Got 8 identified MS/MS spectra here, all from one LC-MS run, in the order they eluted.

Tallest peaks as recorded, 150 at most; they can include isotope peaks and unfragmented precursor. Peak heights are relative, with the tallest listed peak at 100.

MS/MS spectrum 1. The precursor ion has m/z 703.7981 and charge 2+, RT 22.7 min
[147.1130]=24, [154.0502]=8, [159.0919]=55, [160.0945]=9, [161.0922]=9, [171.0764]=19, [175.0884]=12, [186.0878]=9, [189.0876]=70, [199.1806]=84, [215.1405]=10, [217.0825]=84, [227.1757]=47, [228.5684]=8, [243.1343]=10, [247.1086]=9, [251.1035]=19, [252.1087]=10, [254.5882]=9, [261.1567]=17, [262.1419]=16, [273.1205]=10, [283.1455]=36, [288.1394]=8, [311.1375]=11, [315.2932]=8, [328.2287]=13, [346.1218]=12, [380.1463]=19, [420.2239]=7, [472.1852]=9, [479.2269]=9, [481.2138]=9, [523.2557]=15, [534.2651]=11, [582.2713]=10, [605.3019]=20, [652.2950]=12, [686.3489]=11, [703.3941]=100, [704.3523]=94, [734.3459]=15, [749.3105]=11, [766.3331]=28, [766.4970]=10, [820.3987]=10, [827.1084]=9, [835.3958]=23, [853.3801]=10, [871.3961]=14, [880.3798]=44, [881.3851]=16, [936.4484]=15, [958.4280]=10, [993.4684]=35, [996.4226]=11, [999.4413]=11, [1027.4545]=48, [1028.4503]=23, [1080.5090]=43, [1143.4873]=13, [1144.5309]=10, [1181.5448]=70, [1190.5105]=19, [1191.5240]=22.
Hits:
1. SEYFNNENFDK (0.99)
Chemical formula: C62H83N15O23; Measured neutral mass: 1405.582 Da
Ions assigned: y_1 147.1130, a_2 189.0876, b_2 217.0825, y_2 262.1419, b_3 380.1463, y_4 523.2557, y_5 652.2950, y_6-NH3 749.3105, y_6 766.3331, y_7 880.3798, y_7 M+1 881.3851, y_8 1027.4545, y_8 M+1 1028.4503, y_9 1190.5105, y_9 M+1 1191.5240

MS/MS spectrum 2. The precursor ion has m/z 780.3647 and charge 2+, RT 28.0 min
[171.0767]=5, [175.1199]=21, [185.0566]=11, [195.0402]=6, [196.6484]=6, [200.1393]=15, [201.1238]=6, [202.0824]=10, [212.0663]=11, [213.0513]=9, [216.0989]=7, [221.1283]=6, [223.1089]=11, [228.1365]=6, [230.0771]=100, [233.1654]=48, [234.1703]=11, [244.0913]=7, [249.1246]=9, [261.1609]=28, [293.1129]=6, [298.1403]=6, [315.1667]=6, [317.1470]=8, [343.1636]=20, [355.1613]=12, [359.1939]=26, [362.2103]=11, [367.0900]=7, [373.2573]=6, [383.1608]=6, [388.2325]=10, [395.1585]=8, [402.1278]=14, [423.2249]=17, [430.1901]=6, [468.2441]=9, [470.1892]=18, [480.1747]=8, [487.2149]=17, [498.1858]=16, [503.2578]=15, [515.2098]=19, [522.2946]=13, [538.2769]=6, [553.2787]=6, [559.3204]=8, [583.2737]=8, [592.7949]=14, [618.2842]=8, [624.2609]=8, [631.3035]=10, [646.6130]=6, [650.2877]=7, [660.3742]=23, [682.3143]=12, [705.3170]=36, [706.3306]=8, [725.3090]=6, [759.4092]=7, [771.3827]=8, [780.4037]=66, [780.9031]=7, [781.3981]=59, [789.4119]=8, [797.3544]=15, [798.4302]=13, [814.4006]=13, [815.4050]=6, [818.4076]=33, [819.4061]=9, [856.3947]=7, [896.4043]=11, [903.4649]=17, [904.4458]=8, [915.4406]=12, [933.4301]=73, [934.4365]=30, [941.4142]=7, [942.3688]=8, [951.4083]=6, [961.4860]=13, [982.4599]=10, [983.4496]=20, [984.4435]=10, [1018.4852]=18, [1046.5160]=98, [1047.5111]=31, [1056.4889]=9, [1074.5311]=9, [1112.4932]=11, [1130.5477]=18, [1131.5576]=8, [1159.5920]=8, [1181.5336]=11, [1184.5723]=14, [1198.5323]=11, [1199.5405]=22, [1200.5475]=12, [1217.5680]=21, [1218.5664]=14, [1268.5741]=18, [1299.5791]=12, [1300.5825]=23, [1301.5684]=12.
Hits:
1. DNLSSQTYEVFEK (0.99)
Chemical formula: C68H102N16O26; Measured neutral mass: 1558.715 Da
Ions assigned: a_2 202.0824, b_2-H2O 212.0663, b_2-NH3 213.0513, b_2 230.0771, a_3 315.1667, internal SQT 317.1470, b_3 343.1636, y_3 423.2249, b_4 430.1901, y_4 522.2946, y_6 814.4006, y_6 M+1 815.4050, y_7 915.4406, y_9 1130.5477, y_9 M+1 1131.5576, y_10-H2O 1199.5405, y_10-H2O M+1 1200.5475, y_10 1217.5680, y_10 M+1 1218.5664

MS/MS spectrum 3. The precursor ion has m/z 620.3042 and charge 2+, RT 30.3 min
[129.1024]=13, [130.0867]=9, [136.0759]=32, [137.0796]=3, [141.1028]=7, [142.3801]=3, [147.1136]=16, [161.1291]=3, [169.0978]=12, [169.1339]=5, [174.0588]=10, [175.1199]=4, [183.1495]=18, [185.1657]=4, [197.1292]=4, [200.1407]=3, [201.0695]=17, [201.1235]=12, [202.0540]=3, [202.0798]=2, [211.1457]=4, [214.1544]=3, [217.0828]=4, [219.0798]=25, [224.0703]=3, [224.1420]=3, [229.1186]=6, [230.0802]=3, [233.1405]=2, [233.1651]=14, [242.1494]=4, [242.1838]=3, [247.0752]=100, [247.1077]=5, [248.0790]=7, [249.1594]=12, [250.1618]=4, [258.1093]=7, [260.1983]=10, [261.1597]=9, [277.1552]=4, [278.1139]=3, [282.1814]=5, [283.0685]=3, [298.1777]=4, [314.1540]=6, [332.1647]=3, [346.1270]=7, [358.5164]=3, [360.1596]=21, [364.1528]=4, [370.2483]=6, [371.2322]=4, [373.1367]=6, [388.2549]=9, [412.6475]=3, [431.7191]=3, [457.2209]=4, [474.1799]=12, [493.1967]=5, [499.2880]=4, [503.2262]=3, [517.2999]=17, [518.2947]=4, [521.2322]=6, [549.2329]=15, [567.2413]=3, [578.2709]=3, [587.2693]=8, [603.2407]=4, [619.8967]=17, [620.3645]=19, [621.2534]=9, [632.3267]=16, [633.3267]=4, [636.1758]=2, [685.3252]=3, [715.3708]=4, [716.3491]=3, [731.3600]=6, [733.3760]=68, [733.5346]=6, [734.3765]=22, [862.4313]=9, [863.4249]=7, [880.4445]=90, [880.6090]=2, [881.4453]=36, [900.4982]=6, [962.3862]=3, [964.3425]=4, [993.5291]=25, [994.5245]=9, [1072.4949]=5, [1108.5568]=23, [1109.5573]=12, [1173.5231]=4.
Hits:
1. MDIFTDEQLK (0.99)
Chemical formula: C54H86N12O19S; Measured neutral mass: 1238.594 Da
Ions assigned: y_1-H2O 129.1024, y_1-NH3 130.0867, y_1 147.1136, internal DI-CO 201.1235, internal QL-CO 214.1544, internal TD 217.0828, a_2 219.0798, internal DI 229.1186, internal IF-CO 233.1651, internal QL 242.1494, b_2 247.0752, b_2 M+1 248.0790, internal EQ 258.1093, y_2 260.1983, internal IF 261.1597, a_3 332.1647, internal TDE 346.1270, b_3 360.1596, internal FTD 364.1528, y_3-H2O 370.2483, y_3-NH3 371.2322, internal DEQ 373.1367, y_3 388.2549, y_7-H2O^2+ 431.7191, internal FTDE 493.1967, y_4-H2O 499.2880, y_4 517.2999, y_5 632.3267, y_5 M+1 633.3267, y_6-H2O 715.3708, y_6-NH3 716.3491, y_6 733.3760, y_6 M+1 734.3765, y_7-H2O 862.4313, y_7 880.4445, y_7 M+1 881.4453, y_8 993.5291, y_8 M+1 994.5245, y_9 1108.5568, y_9 M+1 1109.5573

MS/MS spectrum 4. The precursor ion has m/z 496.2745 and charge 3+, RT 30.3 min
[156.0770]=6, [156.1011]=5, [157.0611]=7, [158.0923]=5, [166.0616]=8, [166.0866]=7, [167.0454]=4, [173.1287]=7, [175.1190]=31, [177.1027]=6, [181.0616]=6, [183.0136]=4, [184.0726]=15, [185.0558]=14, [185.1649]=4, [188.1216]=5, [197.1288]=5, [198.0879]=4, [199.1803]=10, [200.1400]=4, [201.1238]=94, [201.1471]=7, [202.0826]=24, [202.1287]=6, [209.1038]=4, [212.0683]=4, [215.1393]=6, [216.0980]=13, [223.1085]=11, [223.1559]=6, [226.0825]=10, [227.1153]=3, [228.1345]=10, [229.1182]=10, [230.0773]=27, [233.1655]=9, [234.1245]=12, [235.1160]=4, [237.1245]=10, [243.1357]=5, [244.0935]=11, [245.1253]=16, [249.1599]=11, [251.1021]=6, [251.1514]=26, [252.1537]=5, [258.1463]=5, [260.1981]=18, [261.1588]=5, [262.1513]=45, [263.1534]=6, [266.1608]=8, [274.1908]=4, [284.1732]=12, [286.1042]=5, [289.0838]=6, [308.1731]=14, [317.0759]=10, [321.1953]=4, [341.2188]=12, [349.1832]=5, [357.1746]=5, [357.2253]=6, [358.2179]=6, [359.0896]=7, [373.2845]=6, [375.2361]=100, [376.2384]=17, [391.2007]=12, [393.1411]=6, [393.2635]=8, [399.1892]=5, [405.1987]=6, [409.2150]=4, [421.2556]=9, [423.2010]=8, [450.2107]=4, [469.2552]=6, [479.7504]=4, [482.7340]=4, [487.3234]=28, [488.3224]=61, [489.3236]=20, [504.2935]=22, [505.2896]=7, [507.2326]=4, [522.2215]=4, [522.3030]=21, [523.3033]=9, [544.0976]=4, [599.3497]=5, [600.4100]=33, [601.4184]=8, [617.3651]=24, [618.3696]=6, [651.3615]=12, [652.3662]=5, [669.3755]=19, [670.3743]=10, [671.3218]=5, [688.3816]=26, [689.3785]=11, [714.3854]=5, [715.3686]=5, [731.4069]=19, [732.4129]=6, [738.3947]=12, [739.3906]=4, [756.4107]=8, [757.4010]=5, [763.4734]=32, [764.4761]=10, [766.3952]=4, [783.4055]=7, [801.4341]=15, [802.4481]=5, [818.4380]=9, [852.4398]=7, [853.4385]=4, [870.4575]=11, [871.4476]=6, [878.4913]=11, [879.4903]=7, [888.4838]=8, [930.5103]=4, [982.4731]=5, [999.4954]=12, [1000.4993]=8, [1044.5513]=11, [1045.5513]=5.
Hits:
1. LHGLTFSNELISR (0.99)
Chemical formula: C66H107N19O20; Measured neutral mass: 1485.802 Da
Ions assigned: y_1-NH3 158.0923, internal IS-CO 173.1287, y_1 175.1190, internal SN-H2O 184.0726, y_3^2+ 188.1216, internal LT-H2O 197.1288, internal IS 201.1238, internal SN 202.0826, internal IS M+1 202.1287, internal LT 215.1393, internal NE-CO 216.0980, a_2 223.1559, internal NE-H2O 226.0825, internal EL 243.1357, internal NE 244.0935, y_2-NH3 245.1253, b_2 251.1514, b_2 M+1 252.1537, y_2 262.1513, y_2 M+1 263.1534, b_3 308.1731, y_3-H2O 357.2253, y_3 375.2361, y_3 M+1 376.2384, a_4 393.2635, b_4 421.2556, y_4 488.3224, y_4 M+1 489.3236, b_5-H2O 504.2935, b_5 522.3030, b_5 M+1 523.3033, y_5-H2O 599.3497, y_5 617.3651, y_5 M+1 618.3696, b_6-H2O 651.3615, b_6-H2O M+1 652.3662, b_6 669.3755, b_6 M+1 670.3743, y_6-NH3 714.3854, y_6 731.4069, y_6 M+1 732.4129, b_7-H2O 738.3947, b_7 756.4107, y_7 818.4380, b_8-H2O 852.4398, b_8-H2O M+1 853.4385, b_8 870.4575, b_9-NH3 982.4731, b_9 999.4954, b_9 M+1 1000.4993
Probably mixed in: NDYINLLK (2+), giving b_2 230.0773, y_2 260.1981, y_3 373.2845, b_3 393.1411, y_4 487.3234, y_5 600.4100, y_6 763.4734

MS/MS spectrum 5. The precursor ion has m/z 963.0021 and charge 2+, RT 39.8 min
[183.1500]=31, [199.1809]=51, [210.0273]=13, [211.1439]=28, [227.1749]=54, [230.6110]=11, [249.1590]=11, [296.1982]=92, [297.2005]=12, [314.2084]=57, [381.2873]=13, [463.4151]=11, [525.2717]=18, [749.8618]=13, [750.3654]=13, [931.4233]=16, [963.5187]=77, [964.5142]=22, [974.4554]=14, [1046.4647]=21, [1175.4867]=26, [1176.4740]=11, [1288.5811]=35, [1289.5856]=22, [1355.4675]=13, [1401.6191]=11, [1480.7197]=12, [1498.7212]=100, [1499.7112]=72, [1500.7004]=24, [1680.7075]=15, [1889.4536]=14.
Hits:
1. ILSLPILEDENYYTNK (0.90)
Chemical formula: C88H137N19O29; Measured neutral mass: 1923.990 Da
Ions assigned: internal LP-CO 183.1500, a_2 199.1809, internal LP 211.1439, b_2 227.1749, b_3-H2O 296.1982, b_3-H2O M+1 297.2005, b_3 314.2084, y_4 525.2717, y_12^2+ 749.8618, y_12^2+ M+1 750.3654, y_7 931.4233, y_8 1046.4647, y_9 1175.4867, y_10 1288.5811, y_10 M+1 1289.5856, y_12-H2O 1480.7197, y_12 1498.7212

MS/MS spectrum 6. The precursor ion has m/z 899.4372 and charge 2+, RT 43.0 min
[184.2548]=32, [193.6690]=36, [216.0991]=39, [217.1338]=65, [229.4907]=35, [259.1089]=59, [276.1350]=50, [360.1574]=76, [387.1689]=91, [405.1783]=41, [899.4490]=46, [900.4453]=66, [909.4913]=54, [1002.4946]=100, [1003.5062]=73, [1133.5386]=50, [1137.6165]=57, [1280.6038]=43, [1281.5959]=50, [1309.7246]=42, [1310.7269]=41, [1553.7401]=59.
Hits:
1. EFQLFMPDVNIMADK (0.90)
Chemical formula: C81H124N18O24S2; Measured neutral mass: 1796.860 Da
Ions assigned: b_2-H2O 259.1089, b_3-H2O 387.1689, b_3 405.1783, y_9 1002.4946, y_9 M+1 1003.5062, y_10 1133.5386, y_11 1280.6038, y_11 M+1 1281.5959

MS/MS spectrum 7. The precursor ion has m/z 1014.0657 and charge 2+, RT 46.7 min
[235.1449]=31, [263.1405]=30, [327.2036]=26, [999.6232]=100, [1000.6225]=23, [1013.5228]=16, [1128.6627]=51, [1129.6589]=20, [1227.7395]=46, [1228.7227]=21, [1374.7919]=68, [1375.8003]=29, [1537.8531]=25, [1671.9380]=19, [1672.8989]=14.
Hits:
1. YVLNYFVEPSLITIVTR (0.90)
Chemical formula: C97H151N21O26; Measured neutral mass: 2026.117 Da
Ions assigned: a_2 235.1449, b_2 263.1405, internal VLN 327.2036, y_9 999.6232, y_9 M+1 1000.6225, y_10 1128.6627, y_10 M+1 1129.6589, y_11 1227.7395, y_12 1374.7919, y_12 M+1 1375.8003, y_13 1537.8531

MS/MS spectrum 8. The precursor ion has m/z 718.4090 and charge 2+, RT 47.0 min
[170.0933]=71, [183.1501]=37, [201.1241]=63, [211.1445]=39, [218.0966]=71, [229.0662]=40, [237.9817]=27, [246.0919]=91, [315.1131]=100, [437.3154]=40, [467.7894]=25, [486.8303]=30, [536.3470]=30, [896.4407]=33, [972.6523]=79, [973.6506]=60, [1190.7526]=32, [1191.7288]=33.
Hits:
1. NMSMPIIIYLIK (0.90)
Chemical formula: C67H114N14O16S2; Measured neutral mass: 1434.803 Da
Ions assigned: internal PI-CO 183.1501, internal PI 211.1445, a_2 218.0966, b_2-NH3 229.0662, b_2 246.0919, b_3-H2O 315.1131, internal PIII 437.3154, y_8^2+ 486.8303, y_4 536.3470, y_8 972.6523, y_8 M+1 973.6506

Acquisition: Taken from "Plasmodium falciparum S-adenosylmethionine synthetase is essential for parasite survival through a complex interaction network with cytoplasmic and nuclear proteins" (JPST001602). The digesting enzyme was trypsin. Fragmentation type: HCD.